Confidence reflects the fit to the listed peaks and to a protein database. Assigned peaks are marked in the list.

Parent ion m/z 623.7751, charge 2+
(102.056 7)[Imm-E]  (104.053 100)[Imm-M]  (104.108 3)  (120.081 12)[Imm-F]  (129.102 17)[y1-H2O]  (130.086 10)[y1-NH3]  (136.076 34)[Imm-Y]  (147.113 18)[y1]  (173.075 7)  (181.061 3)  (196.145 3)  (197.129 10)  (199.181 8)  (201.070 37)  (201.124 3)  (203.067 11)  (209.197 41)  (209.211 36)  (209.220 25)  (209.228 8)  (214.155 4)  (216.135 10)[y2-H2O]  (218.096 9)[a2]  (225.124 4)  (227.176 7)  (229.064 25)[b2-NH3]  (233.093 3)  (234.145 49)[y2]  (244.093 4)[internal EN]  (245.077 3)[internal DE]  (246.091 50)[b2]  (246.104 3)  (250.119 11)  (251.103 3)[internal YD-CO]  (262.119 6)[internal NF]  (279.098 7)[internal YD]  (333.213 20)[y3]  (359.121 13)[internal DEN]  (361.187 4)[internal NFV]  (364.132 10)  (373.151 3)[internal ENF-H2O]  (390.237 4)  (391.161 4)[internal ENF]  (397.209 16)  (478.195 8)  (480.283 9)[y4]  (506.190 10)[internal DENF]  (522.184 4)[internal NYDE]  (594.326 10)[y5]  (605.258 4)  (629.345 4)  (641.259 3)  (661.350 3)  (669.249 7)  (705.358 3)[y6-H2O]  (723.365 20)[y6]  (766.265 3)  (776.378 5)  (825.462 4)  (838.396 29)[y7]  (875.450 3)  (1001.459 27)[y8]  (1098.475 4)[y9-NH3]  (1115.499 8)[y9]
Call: MNYDENFVSK
How sure: 99%
Modifications: none | Matched intensity: 64% | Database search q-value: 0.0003 | Taxon: Macrostomum lignano | Observed mass: 1245.536 Da

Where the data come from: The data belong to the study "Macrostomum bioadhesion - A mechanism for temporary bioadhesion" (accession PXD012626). The sample under study is from Macrostomum lignano. Conditions of this sample: strain: DV1; material: tail tissue; extract: deglycosylated. Digested with trypsin. These are HCD spectra acquired on Q Exactive.